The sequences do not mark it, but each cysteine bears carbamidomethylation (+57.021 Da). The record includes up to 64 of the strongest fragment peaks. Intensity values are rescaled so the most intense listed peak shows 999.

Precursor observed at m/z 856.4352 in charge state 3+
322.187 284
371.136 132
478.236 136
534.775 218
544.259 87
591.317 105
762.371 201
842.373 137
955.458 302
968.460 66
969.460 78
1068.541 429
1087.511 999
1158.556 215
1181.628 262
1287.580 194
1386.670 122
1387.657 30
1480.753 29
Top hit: HTGVGFDQLLIVEAPNNPEVDFR (90%)
Molecular formula: C115H175N31O36; Monoisotopic mass: 2566.2816 Da; Cleavages seen: 9 of 22; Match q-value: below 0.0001; Species: Pseudomonas putida
Annotation:
1087.511 y9+
1068.541 b10+
955.458 b9+
322.187 y2+
1181.628 b11+
534.775 b10++
1158.556 y10+
762.371 y6+
1287.580 y11+
842.373 b8+
478.236 b9++
1386.670 y12+
591.317 b11++
544.259 y9++
1480.753 b14+

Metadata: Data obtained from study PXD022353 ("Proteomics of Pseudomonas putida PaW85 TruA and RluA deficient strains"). The sample was obtained from Pseudomonas putida KT2440. Sample details: strain: PaW85 (KT2440 isogenic); material: whole cells; genotype: rluA deletion; medium: M9 glucose + casamino acids; time: mid-log phase. enzyme=trypsin. What were the spectra measured on? LTQ Orbitrap XL.